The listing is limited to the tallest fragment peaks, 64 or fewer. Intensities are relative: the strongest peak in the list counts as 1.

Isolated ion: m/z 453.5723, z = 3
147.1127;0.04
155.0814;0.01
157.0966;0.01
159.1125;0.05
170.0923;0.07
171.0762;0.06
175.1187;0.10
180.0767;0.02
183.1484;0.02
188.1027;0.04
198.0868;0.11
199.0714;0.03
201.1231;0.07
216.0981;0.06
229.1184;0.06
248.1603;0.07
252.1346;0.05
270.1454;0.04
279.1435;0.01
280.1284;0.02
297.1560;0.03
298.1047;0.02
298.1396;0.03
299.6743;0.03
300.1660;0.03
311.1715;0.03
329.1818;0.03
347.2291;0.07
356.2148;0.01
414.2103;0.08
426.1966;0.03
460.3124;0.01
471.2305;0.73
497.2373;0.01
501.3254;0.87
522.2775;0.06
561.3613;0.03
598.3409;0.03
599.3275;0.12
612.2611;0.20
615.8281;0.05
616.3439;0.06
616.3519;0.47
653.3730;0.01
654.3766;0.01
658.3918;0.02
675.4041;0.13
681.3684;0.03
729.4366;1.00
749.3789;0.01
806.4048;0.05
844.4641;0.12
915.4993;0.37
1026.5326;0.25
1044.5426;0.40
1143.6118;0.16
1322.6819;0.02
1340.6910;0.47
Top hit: QSIDEGLPVAMAK
Match confidence: uncertain
Other possibilities: QSIDELGPVAMAK (outside chance)
The peaks leave doubt about the order of one residue pair.
Measured neutral mass: 1357.695 Da
Ion assignments (best match): 147.1127: y1 | 188.1027: a2 | 198.0868: b2-H2O | 199.0714: b2-NH3 | 201.1231: y2-NH3 | 216.0981: b2 | 229.1184: internal ID | 300.1660: y6-NH3²⁺ | 311.1715: b3-H2O | 329.1818: b3 | 426.1966: b4-H2O | 599.3275: y6-NH3 | 612.2611: b6-H2O | 615.8281: y12²⁺ | 616.3519: y6 | 729.4366: y7 | 915.4993: y9 | 1143.6118: y11

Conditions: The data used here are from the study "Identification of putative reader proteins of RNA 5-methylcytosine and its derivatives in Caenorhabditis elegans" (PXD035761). Source organism: Caenorhabditis elegans. Experimental condition: material: whole worm lysate, RNA bait pulldown; time: gravid adult; medium: NGM plates with E. coli HB101. Proteins were subjected to digestion with trypsin. The measurements were made on Q Exactive. The software merged each recognised isotope cluster into one peak at charge 1.